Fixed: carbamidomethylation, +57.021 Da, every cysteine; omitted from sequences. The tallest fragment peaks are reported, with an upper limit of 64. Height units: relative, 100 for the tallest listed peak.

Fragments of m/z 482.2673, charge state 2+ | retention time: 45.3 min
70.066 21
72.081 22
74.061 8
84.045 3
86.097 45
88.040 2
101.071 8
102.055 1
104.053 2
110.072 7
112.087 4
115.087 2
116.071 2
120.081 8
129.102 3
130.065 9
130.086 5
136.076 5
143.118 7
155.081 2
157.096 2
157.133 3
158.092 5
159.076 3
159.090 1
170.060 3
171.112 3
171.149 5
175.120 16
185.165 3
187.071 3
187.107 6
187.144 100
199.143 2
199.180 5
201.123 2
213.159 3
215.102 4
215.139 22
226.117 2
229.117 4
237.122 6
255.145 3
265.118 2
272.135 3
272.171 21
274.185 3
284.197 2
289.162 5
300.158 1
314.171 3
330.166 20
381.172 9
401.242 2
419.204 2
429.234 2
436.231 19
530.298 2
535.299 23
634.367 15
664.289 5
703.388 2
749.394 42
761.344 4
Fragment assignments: 175.12: y1 +R | 289.16: y3 +GG | 436.23: y4 +F | 535.30: y5 +V | 634.37: y6 +V | 749.39: y7 +D | 215.14: b2 +TL | 330.17: b3 +D | 429.23: b4 +V | 158.09: y1-NH3 | 272.14: y3-NH3 | 419.20: y4-NH3 | 74.06: a1 | 187.14: a2 | 401.24: a4 | 171.15: VV-CO internal | 187.11: DV-CO internal | 199.14: VV internal | 201.12: LD-CO internal | 215.10: DV internal | 229.12: LD internal | 314.17: DVV internal | 72.08: imm V | 86.10: imm L/I | 88.04: imm D | 112.09: imm R-NH3 | 120.08: imm F
What it could be: {"TLDVVFGGR": "very strong, 99%"}
Monoisotopic mass: 962.5185 Da | Error: +1.6 ppm | Matched intensity: 70% | Backbone bonds with an ion: 6 of 8 | Protein match: Macro domain-containing protein (FRAAL0215, Q0RU51) | Location: 148-156 | Stretches of unproven order: T1-L2

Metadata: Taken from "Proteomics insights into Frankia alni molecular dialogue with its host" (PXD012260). Sample organism: Frankia alni ACN14a. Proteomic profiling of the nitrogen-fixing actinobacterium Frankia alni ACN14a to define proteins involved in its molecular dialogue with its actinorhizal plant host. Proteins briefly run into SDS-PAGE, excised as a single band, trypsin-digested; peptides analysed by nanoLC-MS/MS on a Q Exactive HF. Experimental condition: strain: ACN14a. The protease used was trypsin.